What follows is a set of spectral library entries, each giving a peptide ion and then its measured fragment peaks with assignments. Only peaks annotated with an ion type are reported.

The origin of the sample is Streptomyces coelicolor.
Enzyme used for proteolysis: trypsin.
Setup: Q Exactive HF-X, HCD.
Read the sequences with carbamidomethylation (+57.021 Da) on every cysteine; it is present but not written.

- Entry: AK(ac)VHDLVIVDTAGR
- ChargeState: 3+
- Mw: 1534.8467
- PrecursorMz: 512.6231
MZ	Relative intensity	annotation
110.071	55	Imm-H
112.087	6	Imm-R-NH3
126.091	59	Imm-K(ac)-NH3
143.118	7	Imm-K(ac)
145.097	5	internal TA-CO
158.092	9	y1-NH3+
171.112	4	b3++
173.091	6	internal TA
175.119	31	y1+
185.165	20	internal LV-CO
187.107	4	internal VD-CO
213.160	6	internal LV
215.103	5	internal VD
215.113	5	y2-NH3+
217.081	3	internal DT
232.140	7	y2+
237.133	3	internal VH
242.149	9	b2+
253.092	5	internal HD
286.150	5	y3-NH3+
297.156	15	b5++
303.177	15	y3+
341.217	3	b3+
352.162	5	internal VHD
353.698	11	b6++
366.177	5	internal HDL
387.195	5	y4-NH3+
404.224	68	y4+
465.244	10	internal VHDL
478.281	7	b4+
501.240	10	y5-H2O+
502.229	6	y5-NH3+
519.251	100	y5+
593.304	31	b5+
600.306	8	y6-H2O+
618.319	75	y6+
678.392	15	a6+
706.387	61	b6+
713.400	4	y7-H2O+
731.405	26	y7+
777.461	9	a7+
805.456	76	b7+
830.472	4	y8+
918.544	21	b8+
Estimated probability: 0.99

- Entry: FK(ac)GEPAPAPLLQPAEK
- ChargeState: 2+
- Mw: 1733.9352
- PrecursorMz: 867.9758
MZ	Relative intensity	annotation
120.081	73	Imm-F
126.091	100	Imm-K(ac)-NH3
129.102	6	y1-H2O+
141.102	7	internal PA-CO
143.117	3	Imm-K(ac)
147.112	5	y1+
169.097	16	internal PA
183.148	2	internal PL-CO
187.070	2	internal GE
211.143	4	internal PL
228.133	10	internal K(ac)G
240.133	3	internal APA
242.149	2	internal LQ
258.142	5	y2-H2O+
266.149	4	internal PAP
276.155	5	y2+
284.123	3	internal GEP
290.186	4	a2+
298.138	6	internal EPA
301.154	11	b2-NH3+
318.180	95	b2+
324.227	4	internal PLL
329.180	2	y3-H2O+
337.187	11	internal PAPA
347.190	4	y3+
355.161	2	internal GEPA
357.175	21	internal K(ac)GE
375.202	60	b3+
379.233	7	internal PAPL
426.235	2	y4-H2O+
444.244	54	y4+
452.285	14	internal PLLQ
476.249	17	a4+
492.317	8	internal PAPLL
504.244	34	b4+
532.313	6	y10++
554.290	7	y5-H2O+
555.277	15	y5-NH3+
572.301	10	y5+
616.352	2	y12++
620.376	20	internal PAPLLQ
644.336	3	a6+
672.334	11	b6+
685.386	10	y6+
840.418	4	b8+
878.504	2	y8-NH3+
895.522	41	y8+
966.568	3	y9+
1063.613	44	y10+
1134.643	5	y11+
1214.673	3	y12-NH3+
1231.703	64	y12+
1417.766	15	y14+
Estimated probability: 0.99